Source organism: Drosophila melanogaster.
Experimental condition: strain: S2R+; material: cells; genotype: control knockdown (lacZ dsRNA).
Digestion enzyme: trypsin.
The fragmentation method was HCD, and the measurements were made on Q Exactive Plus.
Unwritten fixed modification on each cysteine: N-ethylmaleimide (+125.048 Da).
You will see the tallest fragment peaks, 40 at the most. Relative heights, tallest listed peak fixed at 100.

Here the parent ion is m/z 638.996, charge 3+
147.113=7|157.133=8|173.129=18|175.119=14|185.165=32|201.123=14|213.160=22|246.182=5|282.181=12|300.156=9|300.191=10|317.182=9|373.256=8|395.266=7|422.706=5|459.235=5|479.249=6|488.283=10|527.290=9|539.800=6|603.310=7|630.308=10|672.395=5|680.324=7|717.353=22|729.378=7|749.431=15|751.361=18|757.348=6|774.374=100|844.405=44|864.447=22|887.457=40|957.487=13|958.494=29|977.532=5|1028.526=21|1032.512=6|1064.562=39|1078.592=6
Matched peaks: 175.119 -> y1, 373.256 -> y3, 488.283 -> y4, 603.310 -> y5, 717.353 -> y6, 774.374 -> y7, 887.457 -> y8, 958.494 -> y9, 630.308 -> b6, 729.378 -> b7, 844.405 -> b8, 422.706 -> b8^2+, 957.487 -> b9, 479.249 -> b9^2+, 1028.526 -> b10, 757.348 -> y7-NH3, 527.290 -> y10-H2O^2+, 185.165 -> internal-LV-CO, 213.160 -> internal-LV, 300.156 -> internal-DIA
Possible sequences:
#1 DKESGLVDIALGNDDVVR [secure, 99%]
Explained intensity: 65%; Bond coverage: 11 of 17; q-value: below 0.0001; Neutral mass: 1913.966 Da; Order not fixed by the main ion series: D1-L6